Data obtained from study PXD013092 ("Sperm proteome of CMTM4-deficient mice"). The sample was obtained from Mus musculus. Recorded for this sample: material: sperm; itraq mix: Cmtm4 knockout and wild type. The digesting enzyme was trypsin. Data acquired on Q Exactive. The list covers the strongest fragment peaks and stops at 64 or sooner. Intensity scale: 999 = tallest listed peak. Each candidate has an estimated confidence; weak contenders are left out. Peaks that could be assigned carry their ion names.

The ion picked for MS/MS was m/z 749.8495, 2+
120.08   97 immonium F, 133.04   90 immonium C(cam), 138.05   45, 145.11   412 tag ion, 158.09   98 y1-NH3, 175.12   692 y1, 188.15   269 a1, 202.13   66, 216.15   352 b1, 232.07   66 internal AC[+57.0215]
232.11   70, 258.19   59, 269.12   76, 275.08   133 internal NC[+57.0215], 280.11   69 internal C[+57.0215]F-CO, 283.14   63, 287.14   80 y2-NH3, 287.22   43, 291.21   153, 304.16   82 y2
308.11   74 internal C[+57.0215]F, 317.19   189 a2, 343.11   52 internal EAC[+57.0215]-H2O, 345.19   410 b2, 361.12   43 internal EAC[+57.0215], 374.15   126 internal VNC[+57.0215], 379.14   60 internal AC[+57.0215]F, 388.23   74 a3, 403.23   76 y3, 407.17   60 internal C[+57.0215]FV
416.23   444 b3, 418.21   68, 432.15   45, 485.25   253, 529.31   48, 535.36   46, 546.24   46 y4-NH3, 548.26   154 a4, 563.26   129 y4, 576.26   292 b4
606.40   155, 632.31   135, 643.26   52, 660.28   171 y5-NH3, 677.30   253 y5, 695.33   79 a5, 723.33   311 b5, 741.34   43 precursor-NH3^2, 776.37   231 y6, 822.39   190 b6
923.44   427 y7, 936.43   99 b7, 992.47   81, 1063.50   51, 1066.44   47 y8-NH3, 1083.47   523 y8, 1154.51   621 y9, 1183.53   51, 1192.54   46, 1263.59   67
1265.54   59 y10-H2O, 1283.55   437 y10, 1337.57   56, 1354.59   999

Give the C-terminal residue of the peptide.
R, arginine.

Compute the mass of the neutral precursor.
1497.684 Da, where the mass equals 2 times (m/z − 1.00728).

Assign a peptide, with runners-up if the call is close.
[+144.1021]-AEAC[+57.0215]FVNC[+57.0215]VER [0.99]

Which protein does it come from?
Mitochondrial import inner membrane translocase subunit Tim8 A (Timm8a1, Q9WVA2), residues 59 to 69.

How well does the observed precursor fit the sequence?
Expected m/z 749.8486; deviation +1.2 ppm.

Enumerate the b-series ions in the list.
b1, b2, b3, b4, b5, b6 and b7.